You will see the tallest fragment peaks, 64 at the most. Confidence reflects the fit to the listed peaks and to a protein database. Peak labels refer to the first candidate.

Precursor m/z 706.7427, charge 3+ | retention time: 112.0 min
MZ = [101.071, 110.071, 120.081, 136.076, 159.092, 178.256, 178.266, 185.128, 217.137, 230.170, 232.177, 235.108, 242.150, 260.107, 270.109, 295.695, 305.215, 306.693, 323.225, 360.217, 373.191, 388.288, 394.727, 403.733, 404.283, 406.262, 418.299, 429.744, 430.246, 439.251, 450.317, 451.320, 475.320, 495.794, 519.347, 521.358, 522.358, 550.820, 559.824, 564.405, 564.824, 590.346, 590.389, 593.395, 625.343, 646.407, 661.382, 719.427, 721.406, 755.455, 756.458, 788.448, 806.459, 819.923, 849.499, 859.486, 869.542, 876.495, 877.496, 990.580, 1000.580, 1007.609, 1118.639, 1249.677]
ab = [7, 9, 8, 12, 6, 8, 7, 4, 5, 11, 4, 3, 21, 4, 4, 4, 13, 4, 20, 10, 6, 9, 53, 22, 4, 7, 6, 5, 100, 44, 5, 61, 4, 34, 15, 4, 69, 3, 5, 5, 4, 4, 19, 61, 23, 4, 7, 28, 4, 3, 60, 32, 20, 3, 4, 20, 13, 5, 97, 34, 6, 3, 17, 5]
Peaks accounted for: 451.32 = y(1) | 522.36 = y(2) | 593.40 = y(3) | 756.46 = y(4) | 869.54 = y(5) | 1000.58 = y(6) | 564.82 = y(7)++ | 406.26 = b(1) | 519.35 = b(2) | 590.39 = b(3) | 719.43 = b(4) | 806.46 = b(5) | 877.50 = b(6) | 990.58 = b(7) | 1118.64 = b(8) | 1249.68 = b(9) | 788.45 = b(5)-H2O | 859.49 = b(6)-H2O | 849.50 = a(6) | 185.13 = int. LA | 235.11 = int. YA | 242.15 = int. LQ | 260.11 = int. QM | 373.19 = int. LQM | 101.07 = imm. Q | 136.08 = imm. Y | 305.22 = cleaved tag
Assignment: (tmtpro)-TLAESALQMLYAAK(tmtpro)
Confidence: 0.99
PTMs: a TMTpro tag on the N-terminus and a TMTpro tag on K14
Molecular formula: C83[13C]14H162N18[15N]4O27S
Error: +0.5 ppm
Matched intensity: 58%
Protein: Talin-2 (Tln2, Q71LX4)
Organism: Mus musculus
Order not shown by the fragments: none

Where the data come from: The biological material was derived from Mus musculus. Conditions of this sample: material: heart. enzyme=trypsin. Setup: Orbitrap Fusion Lumos, HCD.